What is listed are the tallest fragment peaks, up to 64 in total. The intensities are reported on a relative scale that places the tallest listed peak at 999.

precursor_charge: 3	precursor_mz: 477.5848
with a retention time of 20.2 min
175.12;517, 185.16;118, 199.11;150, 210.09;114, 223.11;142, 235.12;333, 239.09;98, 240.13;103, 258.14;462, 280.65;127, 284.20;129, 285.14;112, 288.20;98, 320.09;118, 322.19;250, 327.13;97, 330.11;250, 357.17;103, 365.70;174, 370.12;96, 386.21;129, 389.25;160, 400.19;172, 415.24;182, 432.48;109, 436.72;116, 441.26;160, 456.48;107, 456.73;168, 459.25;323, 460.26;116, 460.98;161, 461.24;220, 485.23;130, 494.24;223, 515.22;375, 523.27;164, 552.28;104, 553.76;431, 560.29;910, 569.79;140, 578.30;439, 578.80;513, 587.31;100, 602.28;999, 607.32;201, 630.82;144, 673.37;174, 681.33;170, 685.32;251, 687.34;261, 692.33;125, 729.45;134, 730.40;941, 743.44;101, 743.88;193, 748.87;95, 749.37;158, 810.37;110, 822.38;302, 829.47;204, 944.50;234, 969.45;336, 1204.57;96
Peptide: (ac)-SKQTDVGITHFR
Assignment confidence: 99%
Mods: acetylation on the N-terminus
Molecular formula: C62H99N19O20
Cleavages seen: 10 of 11
Organism: Homo sapiens
Measured neutral mass: 1429.733 Da
Residues whose order the peaks leave open: S1-K2
Matched peaks:
ion	m/z
y1	175.12
b2-H2O	240.13
b2	258.14
y4^2+	280.65
y2	322.19
y6^2+	365.70
b3	386.21
y7^2+	415.24
y3	459.25
y9^2+	523.27
y4	560.29
y10-H2O^2+	578.30
y10-H2O^2+ 13C	578.80
y10^2+	587.31
y5	673.37
y6	730.40
y7	829.47
y8	944.50

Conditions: Sample source (organism): Homo sapiens. The sample: run type: fraction series; strain: Jurkat; material: cell lysate; extract: ubiquitinated peptides (COFRADIC enrichment); method: Q Exactive. Fragmented by HCD.